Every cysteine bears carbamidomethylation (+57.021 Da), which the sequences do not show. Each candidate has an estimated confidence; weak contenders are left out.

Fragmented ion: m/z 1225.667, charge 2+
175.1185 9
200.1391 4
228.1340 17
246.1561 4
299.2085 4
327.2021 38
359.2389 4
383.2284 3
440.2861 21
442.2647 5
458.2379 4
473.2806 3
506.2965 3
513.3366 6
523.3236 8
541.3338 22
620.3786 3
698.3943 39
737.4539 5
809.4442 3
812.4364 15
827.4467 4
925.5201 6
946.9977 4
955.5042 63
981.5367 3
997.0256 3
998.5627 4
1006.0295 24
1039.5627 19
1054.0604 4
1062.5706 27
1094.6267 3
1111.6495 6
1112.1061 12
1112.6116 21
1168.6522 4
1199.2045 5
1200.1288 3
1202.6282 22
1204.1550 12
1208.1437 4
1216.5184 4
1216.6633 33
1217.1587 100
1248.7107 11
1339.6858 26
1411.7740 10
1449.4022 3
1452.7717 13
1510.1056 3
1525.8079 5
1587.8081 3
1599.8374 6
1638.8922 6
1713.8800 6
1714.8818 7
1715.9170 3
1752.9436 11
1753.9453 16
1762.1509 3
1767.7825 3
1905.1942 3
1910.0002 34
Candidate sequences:
  NLVLTPVNFLHYNLNPQNLAR, 99%
Elemental formula: C112H176N32O30 | Theoretical neutral mass: 2449.3230 Da | Backbone bonds with an ion: 18 of 20 | Precursor neutral mass: 2449.319 Da
Fragment matches:
mz,ion
175.12,y1 +R
246.16,y2 +A
359.24,y3 +L
473.28,y4 +N
698.39,y6 +PQ
812.44,y7 +N
925.52,y8 +L
1039.56,y9 +N
1202.63,y10 +Y
1339.69,y11 +H
1452.77,y12 +L
1599.84,y13 +F
1713.88,y14 +N
1910.00,y16 +PV
955.50,y16^2+
1006.03,y17^2+ +T
1062.57,y18^2+ +L
1112.11,y19^2+ +V
1168.65,y20^2+ +L
228.13,b2 +NL
327.20,b3 +V
440.29,b4 +L
541.33,b5 +T
737.45,b7 +PV
998.56,b9 +NF
1111.65,b10 +L
1248.71,b11 +H
1411.77,b12 +Y
1525.81,b13 +N
1638.89,b14 +L
1752.94,b15 +N
947.00,y16-NH3^2+
997.03,y17-H2O^2+
1054.06,y18-NH3^2+
523.32,b5-H2O
620.38,b6-H2O
981.54,b9-NH3
1094.63,b10-NH3
200.14,a2
299.21,a3
513.34,a5
1216.66,prec-H2O^2+
1217.16,prec-NH3^2+
458.24,PVNF internal
1112.61,y19^2+ iso1
1714.88,y14 iso1
1753.95,b15 iso1

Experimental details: Conditions of this sample: run type: standard. Fragmented using HCD. Origin: chemical peptide synthesis.